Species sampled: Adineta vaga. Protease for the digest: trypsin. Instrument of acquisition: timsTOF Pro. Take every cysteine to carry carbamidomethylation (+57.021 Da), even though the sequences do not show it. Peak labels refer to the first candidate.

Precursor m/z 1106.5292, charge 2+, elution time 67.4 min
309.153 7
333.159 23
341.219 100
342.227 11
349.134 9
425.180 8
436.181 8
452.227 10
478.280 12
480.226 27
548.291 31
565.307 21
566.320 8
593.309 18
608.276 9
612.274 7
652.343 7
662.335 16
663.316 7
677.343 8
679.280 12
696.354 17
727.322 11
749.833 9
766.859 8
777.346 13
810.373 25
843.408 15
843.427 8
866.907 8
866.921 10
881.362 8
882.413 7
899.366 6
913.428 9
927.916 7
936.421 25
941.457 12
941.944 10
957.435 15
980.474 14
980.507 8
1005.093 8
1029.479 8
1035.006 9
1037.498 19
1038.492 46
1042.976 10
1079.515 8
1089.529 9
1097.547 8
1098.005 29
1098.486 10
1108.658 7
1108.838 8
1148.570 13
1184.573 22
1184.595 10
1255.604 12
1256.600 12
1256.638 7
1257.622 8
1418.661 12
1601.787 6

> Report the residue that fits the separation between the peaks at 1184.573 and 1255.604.
The gap equals 71.031 and corresponds to alanine (A), which has a residue mass of 71.037.

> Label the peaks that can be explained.
341.22	y3 +PPK
478.28	y4 +H
565.31	y5 +S
696.35	y6 +M
843.43	y7 +F
980.47	y8 +H
1037.50	y9 +G
1184.57	y10 +F
1255.60	y11 +A
1418.66	y12 +Y
766.86	y13^2 +N
810.37	y14^2 +S
866.92	y15^2 +L
333.16	b3 +FGQ
480.23	b4 +F
593.31	b5 +L
957.44	b8 +SNY
936.42	b16^2
548.29	y5-NH3
662.34	b6-H2O
663.32	b6-NH3
777.35	b7-NH3
927.92	b16-NH3^2
452.23	a4
1098.01	precursor-NH3^2
436.18	internal SNYA
1256.60	y11 13C

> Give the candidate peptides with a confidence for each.
FGQFLSNYAFGHFMSHPPK
How sure: near certain

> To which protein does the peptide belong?
Uncharacterized protein (BJG266_LOCUS14871, A0A814FFE8, Adineta steineri), residues 97 to 115; it is shared, with other genes numbering 5.

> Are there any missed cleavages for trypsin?
No missed cleavages.

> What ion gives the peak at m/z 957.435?
It is b8 at m/z 957.435: the first 8 residues (FGQFLSNY), charge 1+.

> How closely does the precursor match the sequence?
The theoretical value, m/z 1106.5253, yields a relative error of +3.5 ppm.